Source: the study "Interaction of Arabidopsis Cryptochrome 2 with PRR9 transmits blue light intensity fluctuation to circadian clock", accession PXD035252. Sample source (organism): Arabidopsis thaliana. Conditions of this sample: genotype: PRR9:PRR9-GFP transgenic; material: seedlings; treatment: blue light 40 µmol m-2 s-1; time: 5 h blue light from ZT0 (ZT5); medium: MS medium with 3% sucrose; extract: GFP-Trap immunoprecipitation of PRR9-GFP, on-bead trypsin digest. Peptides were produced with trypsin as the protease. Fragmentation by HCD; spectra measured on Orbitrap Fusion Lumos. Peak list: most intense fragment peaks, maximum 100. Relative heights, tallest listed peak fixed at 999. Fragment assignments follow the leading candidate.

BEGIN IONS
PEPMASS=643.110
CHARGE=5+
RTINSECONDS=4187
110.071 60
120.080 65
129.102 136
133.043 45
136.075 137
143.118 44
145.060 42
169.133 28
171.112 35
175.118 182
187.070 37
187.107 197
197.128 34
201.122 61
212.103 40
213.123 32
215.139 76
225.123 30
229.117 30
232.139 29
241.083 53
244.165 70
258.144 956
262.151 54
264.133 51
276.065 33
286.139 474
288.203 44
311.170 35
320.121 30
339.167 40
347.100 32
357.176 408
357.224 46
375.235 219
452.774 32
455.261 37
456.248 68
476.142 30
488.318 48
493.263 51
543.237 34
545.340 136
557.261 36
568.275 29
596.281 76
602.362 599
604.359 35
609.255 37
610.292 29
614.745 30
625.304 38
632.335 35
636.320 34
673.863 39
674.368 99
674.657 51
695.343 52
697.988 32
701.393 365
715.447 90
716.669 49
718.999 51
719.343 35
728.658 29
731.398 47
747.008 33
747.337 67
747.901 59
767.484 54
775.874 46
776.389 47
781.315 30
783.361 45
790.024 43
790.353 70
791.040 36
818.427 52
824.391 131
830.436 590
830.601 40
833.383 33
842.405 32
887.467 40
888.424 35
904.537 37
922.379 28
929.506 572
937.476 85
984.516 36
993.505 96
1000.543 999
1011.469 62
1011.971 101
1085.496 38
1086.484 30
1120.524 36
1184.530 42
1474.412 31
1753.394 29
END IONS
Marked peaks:
175.118	y1
262.151	y2
375.235	y3
488.318	y4
545.340	y5
602.362	y6
715.447	y7
596.281	b6
695.343	b7
824.391	b8
937.476	b9
775.874	b15 2+
636.320	b18 3+
1011.469	b19 2+
674.657	b19 3+
747.008	b21 3+
1184.530	b22 2+
790.024	b22 3+
357.224	y3-H2O
339.167	b7-H2O 2+
347.100	C[Carbamidomethyl]GE internal
357.176	VQE internal
456.248	NLVE internal
476.142	C[Carbamidomethyl]GEE internal
110.071	H immonium
133.043	C(cam) immonium
747.337	b21 3+ 13C
790.353	b22 3+ 13C
1011.971	b19 2+ 13C
ID: SSGHNLVELPNAGHHVQEDC[Carbamidomethyl]GEELGGIISR
Assignment confidence: secure, 99%
Close rivals: none
Monoisotopic mass: 3210.5112 Da
Share of listed intensity explained: 30%
Cleavages seen: 16 of 29
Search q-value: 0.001
Observed mass: 3210.514 Da
Order not fixed by the main ion series: S1-L6, P10-H15, V16-E18, C20-G21